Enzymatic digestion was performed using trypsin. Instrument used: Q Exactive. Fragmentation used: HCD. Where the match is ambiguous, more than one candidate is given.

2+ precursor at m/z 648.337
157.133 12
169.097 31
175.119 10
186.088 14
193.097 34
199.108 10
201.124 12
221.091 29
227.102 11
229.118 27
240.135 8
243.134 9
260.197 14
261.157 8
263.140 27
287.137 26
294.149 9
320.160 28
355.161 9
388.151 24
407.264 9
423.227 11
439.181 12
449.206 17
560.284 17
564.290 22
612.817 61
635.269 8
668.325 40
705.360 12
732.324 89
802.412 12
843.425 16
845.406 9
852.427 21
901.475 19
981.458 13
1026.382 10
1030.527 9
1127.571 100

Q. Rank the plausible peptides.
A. APPEVIEHFEK - 99%

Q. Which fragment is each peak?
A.
1127.571,y9
612.817,y10 2+
169.097,b2
564.290,y9 2+
901.475,y7
560.284,y4
705.360,PEVIEH internal
802.412,y6
423.227,y3
1030.527,y8
Apparently also in the isolation window: GYVELPPEDM(+15.99)K (2+), giving b2 221.091, y2 294.149, b3 320.160, b4 449.206, y5 635.269, y6 732.324, y7 845.406